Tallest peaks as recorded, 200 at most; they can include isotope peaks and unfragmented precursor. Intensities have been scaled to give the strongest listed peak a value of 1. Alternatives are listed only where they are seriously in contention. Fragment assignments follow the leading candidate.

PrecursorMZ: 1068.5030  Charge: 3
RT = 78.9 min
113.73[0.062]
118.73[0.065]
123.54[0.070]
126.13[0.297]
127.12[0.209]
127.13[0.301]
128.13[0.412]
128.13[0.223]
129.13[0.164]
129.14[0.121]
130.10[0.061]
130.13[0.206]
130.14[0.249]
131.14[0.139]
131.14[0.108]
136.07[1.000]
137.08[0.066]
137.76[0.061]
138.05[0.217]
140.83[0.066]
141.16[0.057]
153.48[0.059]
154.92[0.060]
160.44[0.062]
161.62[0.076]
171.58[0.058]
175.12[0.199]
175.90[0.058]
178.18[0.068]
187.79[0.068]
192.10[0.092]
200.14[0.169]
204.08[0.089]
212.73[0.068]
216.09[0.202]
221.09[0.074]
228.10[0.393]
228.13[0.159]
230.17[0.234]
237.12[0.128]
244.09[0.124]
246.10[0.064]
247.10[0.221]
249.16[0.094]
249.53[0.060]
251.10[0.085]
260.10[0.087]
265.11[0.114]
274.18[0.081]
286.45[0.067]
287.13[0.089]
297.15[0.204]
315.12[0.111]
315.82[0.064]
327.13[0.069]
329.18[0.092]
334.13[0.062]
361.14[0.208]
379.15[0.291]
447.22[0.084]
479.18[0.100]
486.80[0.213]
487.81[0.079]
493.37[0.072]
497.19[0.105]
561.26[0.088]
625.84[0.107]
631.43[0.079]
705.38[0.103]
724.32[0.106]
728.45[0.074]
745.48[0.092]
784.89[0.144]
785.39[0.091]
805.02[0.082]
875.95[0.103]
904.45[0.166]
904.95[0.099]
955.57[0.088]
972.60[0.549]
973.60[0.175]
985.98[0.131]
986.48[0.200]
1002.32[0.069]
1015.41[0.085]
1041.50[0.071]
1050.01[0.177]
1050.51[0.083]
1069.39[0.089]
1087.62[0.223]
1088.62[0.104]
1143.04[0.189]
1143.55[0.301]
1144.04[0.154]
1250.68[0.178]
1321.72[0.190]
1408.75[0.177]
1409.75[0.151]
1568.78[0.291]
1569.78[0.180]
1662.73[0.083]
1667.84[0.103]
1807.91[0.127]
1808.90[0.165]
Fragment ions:
126.13,tag reporter
127.12,tag reporter
127.13,tag reporter
128.13,tag reporter
128.13,tag reporter
129.13,tag reporter
129.14,tag reporter
130.13,tag reporter
130.14,tag reporter
131.14,tag reporter
131.14,tag reporter
136.07,imm Y
137.08,imm Y M+1
175.12,y1
200.14,int(NL-CO)
216.09,int(TN)
221.09,int(YG)
228.13,int(NL)
230.17,cleaved tag
237.12,a2
244.09,int(GEG)
247.10,b2-H2O
251.10,int(SY)
260.10,int(VC(cam))
265.11,b2
274.18,y2
315.12,int(GEGA)
329.18,int(TNL)
361.14,b3-H2O
379.15,b3
486.80,y6^2
561.26,b5-H2O
625.84,y8^2
631.43,y3
724.32,b6-H2O
728.45,y4-NH3
745.48,y4
784.89,y11^2
785.39,y11^2 M+1
955.57,y6-NH3
972.60,y6
973.60,y6 M+1
1087.62,y7
1088.62,y7 M+1
1250.68,y8
1321.72,y9
1408.75,y10
1409.75,y10 M+1
1568.78,y11
1569.78,y11 M+1
1667.84,y12
1807.91,y14-CH4SO
1808.90,y14-CH4SO M+1
Plausible peptides: {"YTNLSYIGEGAYGM(ox)VC(cam)SAYDNLNK(tmt)VR": 0.99}
Modified residues: oxidation on M14, carbamidomethylation on C16 and a TMT 6/10/11-plex tag on K24
Elemental formula: C137[13C]4H216N35[15N]O45S2
Calculated monoisotopic mass: 3202.5266 Da
Precursor error: -12.3 ppm
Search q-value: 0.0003
Neutral mass: 3202.487 Da

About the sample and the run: Material from Mus musculus was analysed. Sample details: run type: fraction series; material: striatum; mixed conditions: vehicle + L-dopa and sitagliptin + L-dopa; fraction: fraction 03. Digestion was done with trypsin. Instrument = Orbitrap Exploris 240; fragmentation = HCD.